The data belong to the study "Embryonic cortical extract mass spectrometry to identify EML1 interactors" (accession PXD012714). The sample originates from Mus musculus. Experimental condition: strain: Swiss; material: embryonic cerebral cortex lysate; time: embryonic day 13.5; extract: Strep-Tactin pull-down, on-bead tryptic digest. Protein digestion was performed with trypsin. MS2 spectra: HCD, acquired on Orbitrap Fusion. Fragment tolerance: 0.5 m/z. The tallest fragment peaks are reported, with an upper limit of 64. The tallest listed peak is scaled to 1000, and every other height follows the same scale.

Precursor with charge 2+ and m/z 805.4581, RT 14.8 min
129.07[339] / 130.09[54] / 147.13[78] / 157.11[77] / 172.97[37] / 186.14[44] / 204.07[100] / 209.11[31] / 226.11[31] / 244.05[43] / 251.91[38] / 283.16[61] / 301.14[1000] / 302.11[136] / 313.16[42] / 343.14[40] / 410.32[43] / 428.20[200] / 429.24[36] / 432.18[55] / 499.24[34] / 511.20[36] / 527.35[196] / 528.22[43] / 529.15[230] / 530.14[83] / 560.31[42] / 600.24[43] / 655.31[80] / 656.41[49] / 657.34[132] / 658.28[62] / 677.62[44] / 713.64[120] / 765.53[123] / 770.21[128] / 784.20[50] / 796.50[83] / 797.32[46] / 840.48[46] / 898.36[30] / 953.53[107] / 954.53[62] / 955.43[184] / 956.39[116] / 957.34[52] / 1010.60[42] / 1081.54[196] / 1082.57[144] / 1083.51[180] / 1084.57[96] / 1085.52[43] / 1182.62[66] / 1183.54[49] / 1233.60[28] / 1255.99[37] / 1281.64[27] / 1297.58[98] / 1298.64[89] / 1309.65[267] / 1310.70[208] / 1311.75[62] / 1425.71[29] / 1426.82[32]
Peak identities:
ion	m/z
y1 +K	147.13
y2 +G	204.07
y3 +P	301.14
y4 +M	432.18
y5 +P	529.15
y6 +A	600.24
y7 +G	657.34
y9 +QI	898.36
y10 +G	955.43
y11 +K	1083.51
y12 +V	1182.62
y13 +D	1297.58
y14 +K	1425.71
y14 2+	713.64
b3 +ALK	313.16
b4 +D	428.20
b5 +V	527.35
b6 +K	655.31
b8 +GQ	840.48
b9 +I	953.53
b10 +G	1010.60
b11 +A	1081.54
b13 +PM	1309.65
y1-H2O	129.07
y2-H2O	186.14
y3-H2O	283.16
y5-H2O	511.20
a2	157.11
a5	499.24
a13	1281.64
y8 or y15 2+	770.21
precursor-H2O 2+	796.50
b4 iso1	429.24
b5 iso1	528.22
y5 iso1	530.14
y7 iso1	658.28
b9 iso1	954.53
y10 iso1	956.39
b11 iso1	1082.57
y11 iso1	1084.57
y12 iso1	1183.54
y13 iso1	1298.64
b13 iso1	1310.70
y14 iso1	1426.82
Proposed peptides:
#1 ALKDVKGQIGAPMPGK	99%
Mods: none
Elemental formula: C71H124N20O20S
Theoretical neutral mass: 1608.9021 Da
Precursor error: -0.3 ppm
Intensity explained: 84%
Cleavages seen: 14 of 15
Neutral mass: 1608.902 Da
Stretches of unproven order: A1-L2